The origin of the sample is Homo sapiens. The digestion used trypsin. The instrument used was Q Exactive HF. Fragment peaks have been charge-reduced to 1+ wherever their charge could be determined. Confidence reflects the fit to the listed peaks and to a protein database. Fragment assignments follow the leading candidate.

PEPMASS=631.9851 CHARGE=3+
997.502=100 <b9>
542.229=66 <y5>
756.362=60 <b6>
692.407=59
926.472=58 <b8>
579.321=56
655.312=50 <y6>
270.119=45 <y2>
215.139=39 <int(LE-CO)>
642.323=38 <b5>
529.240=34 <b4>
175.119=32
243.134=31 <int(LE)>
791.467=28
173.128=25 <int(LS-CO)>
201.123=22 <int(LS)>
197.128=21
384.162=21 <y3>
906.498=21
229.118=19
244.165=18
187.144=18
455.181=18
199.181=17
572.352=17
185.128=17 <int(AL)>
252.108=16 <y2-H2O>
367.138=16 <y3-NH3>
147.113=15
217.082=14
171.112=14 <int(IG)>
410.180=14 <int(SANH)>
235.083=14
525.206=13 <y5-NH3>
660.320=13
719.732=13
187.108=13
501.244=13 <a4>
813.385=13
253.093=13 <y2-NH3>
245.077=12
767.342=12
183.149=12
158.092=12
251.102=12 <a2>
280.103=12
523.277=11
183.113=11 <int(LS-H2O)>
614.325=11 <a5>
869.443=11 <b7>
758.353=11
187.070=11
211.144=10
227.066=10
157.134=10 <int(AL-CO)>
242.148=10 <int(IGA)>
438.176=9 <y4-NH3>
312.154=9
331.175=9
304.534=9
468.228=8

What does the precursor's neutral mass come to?
Neutral mass = 3 × (m/z − 1.00728) = 1892.933 Da.

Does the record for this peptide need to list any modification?
No modification to report.

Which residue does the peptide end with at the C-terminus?
Asparagine, N.

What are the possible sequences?
DYIHINIGALELSANHN
Probability: 99%

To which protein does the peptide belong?
Probable ATP-dependent RNA helicase DDX5 (DDX5, P17844), residues 296 to 312.

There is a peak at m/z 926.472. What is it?
m/z 926.472 is b8: the first 8 residues (DYIHINIG), charge 1+.

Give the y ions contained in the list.
y2, y3, y5 and y6.

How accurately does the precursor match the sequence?
The mass error is -2.4 ppm, as the calculated m/z is 631.9866.